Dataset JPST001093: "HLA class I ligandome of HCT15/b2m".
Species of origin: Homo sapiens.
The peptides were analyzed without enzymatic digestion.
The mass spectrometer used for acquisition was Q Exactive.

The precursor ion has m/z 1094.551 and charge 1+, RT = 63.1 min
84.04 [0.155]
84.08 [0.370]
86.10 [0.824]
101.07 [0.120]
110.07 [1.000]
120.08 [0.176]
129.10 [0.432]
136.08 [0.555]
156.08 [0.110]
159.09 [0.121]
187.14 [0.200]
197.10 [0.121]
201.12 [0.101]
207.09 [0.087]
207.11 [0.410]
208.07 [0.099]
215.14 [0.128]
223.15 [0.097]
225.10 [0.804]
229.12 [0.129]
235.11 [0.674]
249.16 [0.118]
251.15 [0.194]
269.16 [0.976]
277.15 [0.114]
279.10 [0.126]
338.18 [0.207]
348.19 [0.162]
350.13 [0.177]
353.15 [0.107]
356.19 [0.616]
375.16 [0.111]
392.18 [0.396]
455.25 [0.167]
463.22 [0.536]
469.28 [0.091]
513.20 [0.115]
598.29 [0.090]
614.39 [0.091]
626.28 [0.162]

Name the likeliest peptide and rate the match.
#1 AYIDYLSHL (prob. 0.99)

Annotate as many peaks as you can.
- imm L/I, 86.10
- imm H, 110.07
- imm Y, 136.08
- SH-CO internal, 197.10
- LS internal, 201.12
- SH-H2O internal, 207.09
- a2, 207.11
- SH internal, 225.10
- ID internal, 229.12
- b2, 235.11
- YI-CO internal, 249.16
- y2-H2O, 251.15
- y2, 269.16
- YI internal, 277.15
- DY internal, 279.10
- y3-H2O, 338.18
- b3, 348.19
- y3, 356.19
- YID internal, 392.18
- b4, 463.22
- y4, 469.28
- a5, 598.29
- b5, 626.28

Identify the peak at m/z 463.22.
m/z 463.22 is labelled b4, which refers to the first 4 residues (AYID), charge 1+.

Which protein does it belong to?
Cleavage stimulation factor subunit 3 (CSTF3, Q12996), residues 449 to 457.

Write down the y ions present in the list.
y2, y3 and y4.

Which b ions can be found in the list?
b2, b3, b4 and b5.